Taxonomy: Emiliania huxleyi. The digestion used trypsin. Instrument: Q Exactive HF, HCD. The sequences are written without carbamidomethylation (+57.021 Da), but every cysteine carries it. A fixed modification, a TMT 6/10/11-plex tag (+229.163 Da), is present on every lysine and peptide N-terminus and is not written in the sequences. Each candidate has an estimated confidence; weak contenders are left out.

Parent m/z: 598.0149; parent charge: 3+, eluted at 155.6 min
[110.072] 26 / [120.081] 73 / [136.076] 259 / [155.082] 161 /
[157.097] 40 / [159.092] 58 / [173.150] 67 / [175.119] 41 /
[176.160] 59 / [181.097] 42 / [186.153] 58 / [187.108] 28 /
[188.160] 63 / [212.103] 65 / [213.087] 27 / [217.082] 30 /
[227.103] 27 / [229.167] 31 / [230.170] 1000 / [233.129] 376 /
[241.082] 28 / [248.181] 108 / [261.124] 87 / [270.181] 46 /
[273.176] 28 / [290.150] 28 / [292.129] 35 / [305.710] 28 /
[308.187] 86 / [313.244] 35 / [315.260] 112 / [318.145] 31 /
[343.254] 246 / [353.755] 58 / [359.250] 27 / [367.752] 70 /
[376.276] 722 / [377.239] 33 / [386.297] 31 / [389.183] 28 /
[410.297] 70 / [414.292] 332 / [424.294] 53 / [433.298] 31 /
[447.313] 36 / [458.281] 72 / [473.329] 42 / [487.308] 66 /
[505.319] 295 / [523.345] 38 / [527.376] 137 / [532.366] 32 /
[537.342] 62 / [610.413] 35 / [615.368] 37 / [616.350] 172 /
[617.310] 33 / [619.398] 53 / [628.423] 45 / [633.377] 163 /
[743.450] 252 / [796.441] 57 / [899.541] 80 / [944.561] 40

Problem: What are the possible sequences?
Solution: LAITDVGPYQEK - high, 99%

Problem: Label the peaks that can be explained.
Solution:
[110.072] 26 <unknown> / [120.081] 73 <unknown> / [136.076] 259 <immonium Y> / [155.082] 161 <GP internal> /
[157.097] 40 <VG internal> / [159.092] 58 <unknown> / [173.150] 67 <unknown> / [175.119] 41 <unknown> /
[176.160] 59 <unknown> / [181.097] 42 <unknown> / [186.153] 58 <unknown> / [187.108] 28 <unknown> /
[188.160] 63 <unknown> / [212.103] 65 <unknown> / [213.087] 27 <unknown> / [217.082] 30 <TD internal> /
[227.103] 27 <unknown> / [229.167] 31 <unknown> / [230.170] 1000 <whole tag> / [233.129] 376 <PY-CO internal> /
[241.082] 28 <unknown> / [248.181] 108 <unknown> / [261.124] 87 <PY internal> / [270.181] 46 <unknown> /
[273.176] 28 <unknown> / [290.150] 28 <unknown> / [292.129] 35 <YQ internal> / [305.710] 28 <unknown> /
[308.187] 86 <y3-H2O++> / [313.244] 35 <unknown> / [315.260] 112 <a1> / [318.145] 31 <GPY internal> /
[343.254] 246 <b1> / [353.755] 58 <unknown> / [359.250] 27 <y1-NH3> / [367.752] 70 <unknown> /
[376.276] 722 <y1> / [377.239] 33 <unknown> / [386.297] 31 <a2> / [389.183] 28 <PYQ internal> /
[410.297] 70 <unknown> / [414.292] 332 <b2> / [424.294] 53 <unknown> / [433.298] 31 <unknown> /
[447.313] 36 <unknown> / [458.281] 72 <unknown> / [473.329] 42 <unknown> / [487.308] 66 <y2-H2O> /
[505.319] 295 <y2> / [523.345] 38 <unknown> / [527.376] 137 <b3> / [532.366] 32 <unknown> /
[537.342] 62 <unknown> / [610.413] 35 <b4-H2O> / [615.368] 37 <y3-H2O> / [616.350] 172 <y3-NH3> /
[617.310] 33 <unknown> / [619.398] 53 <unknown> / [628.423] 45 <b4> / [633.377] 163 <y3> /
[743.450] 252 <b5> / [796.441] 57 <y4> / [899.541] 80 <b7> / [944.561] 40 <unknown>

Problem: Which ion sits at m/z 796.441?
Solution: That peak, m/z 796.441, is y4: the last 4 residues (YQEK), charge 1+.

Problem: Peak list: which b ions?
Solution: b1, b2, b3, b4, b5 and b7.